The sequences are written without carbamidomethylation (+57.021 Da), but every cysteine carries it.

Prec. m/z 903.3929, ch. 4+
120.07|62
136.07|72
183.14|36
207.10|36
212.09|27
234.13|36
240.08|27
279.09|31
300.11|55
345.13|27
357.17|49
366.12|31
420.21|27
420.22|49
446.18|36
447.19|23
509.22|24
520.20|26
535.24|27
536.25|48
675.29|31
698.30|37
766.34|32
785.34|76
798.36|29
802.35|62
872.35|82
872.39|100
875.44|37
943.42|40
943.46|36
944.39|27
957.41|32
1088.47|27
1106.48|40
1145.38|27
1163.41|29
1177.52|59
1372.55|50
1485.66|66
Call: TSEQLDQPISACCFNHNGNIFAYASSYDWSK
Assignment confidence: very likely
Other contenders: none
Precursor error: -3.9 ppm
Intensity explained: 31%
Organism: Homo sapiens
Stretches of unproven order: T1-Q7, P8-F21, W29-K31
Annotation: 420.22 -> y3, 535.24 -> y4, 698.30 -> y5, 785.34 -> y6, 802.35 -> b7, 872.39 -> y7, 943.42 -> y8, 1088.47 -> y9-H2O, 1106.48 -> y9, 1177.52 -> y10

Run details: The biological source of the sample is Homo sapiens. Recorded for this sample: strain: induced pluripotent stem cell line 606A1, passage 46; material: cell lysate. Digestion protease: trypsin. Acquisition instrument: TripleTOF 5600.